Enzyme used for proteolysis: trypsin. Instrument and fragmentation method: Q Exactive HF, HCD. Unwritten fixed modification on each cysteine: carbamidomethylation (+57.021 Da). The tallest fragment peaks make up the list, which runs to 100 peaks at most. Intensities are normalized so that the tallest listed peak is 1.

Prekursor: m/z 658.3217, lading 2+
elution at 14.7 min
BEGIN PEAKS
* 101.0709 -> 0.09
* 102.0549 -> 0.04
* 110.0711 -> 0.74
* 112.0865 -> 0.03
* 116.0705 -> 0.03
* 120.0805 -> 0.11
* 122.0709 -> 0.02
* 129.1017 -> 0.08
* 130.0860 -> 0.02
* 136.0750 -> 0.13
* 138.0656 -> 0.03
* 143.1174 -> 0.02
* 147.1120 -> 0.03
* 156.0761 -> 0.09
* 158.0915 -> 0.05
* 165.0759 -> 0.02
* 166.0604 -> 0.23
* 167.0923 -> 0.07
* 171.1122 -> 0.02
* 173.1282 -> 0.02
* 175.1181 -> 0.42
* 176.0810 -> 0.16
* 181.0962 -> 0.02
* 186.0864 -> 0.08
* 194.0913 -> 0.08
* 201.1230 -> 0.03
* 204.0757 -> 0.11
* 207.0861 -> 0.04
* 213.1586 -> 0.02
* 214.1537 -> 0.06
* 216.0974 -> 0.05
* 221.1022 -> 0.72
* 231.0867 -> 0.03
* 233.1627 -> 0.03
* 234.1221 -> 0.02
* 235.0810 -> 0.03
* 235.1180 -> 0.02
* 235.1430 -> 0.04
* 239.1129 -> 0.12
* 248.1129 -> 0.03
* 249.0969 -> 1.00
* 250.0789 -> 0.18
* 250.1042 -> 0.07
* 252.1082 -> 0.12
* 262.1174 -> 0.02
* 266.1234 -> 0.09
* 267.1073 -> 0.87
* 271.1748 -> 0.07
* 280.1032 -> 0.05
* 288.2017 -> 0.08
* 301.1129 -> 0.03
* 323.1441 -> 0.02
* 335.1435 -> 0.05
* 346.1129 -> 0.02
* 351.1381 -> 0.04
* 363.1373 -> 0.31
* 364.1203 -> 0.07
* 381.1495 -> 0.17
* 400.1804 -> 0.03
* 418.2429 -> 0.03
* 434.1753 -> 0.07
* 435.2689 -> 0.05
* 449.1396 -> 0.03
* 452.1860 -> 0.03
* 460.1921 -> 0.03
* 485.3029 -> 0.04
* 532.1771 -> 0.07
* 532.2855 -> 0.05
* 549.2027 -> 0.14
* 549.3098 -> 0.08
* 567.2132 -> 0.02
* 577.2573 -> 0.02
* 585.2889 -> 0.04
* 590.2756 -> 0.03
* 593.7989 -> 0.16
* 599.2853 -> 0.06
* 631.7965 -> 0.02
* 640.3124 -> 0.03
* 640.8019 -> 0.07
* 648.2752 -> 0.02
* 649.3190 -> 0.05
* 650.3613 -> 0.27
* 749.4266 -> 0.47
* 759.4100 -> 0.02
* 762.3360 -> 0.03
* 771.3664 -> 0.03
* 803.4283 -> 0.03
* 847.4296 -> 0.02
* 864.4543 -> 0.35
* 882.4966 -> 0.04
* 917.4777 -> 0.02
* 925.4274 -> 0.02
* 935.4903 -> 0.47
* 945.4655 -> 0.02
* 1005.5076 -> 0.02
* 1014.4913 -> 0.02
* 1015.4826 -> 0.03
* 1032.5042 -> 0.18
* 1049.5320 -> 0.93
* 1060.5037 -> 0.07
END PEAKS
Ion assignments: 175.1181 y1 +R, 288.2017 y2 +I, 435.2689 y3 +F, 549.3098 y4 +N, 650.3613 y5 +T, 749.4266 y6 +V, 864.4543 y7 +D, 935.4903 y8 +A, 1049.5320 y9 +N, 593.7989 y10 2+ +H, 267.1073 b2 +EH, 381.1495 b3 +N, 452.1860 b4 +A, 567.2132 b5 +D, 158.0915 y1-NH3, 271.1748 y2-NH3, 418.2429 y3-NH3, 532.2855 y4-NH3, 847.4296 y7-NH3, 917.4777 y8-H2O, 1032.5042 y9-NH3, 585.2889 y10-NH3 2+, 249.0969 b2-H2O, 363.1373 b3-H2O, 364.1203 b3-NH3, 434.1753 b4-H2O, 549.2027 b5-H2O, 648.2752 b6-H2O, 102.0549 a1, 239.1129 a2, 649.3190 p-H2O 2+, 173.1282 internal-VT-CO, 186.0864 internal-NA, 201.1230 internal-VT, 216.0974 internal-TN, 234.1221 internal-NF-CO, 252.1082 internal-HN, 262.1174 internal-NF, 301.1129 internal-NAD, 323.1441 internal-HNA, 400.1804 internal-NADV, 110.0711 Imm-H, 112.0865 Imm-R-NH3, 120.0805 Imm-F
Top candidate: EHNADVTNFIR
Match probability: 99%
Alternatives: none
Mods: none | Molecular formula: C56H86N18O19 | Precursor error: -2.1 ppm | Matched intensity: 69% | Cleavages seen: 10 of 10 | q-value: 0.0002 | Observed mass: 1314.629 Da | Residues the ladder does not order: none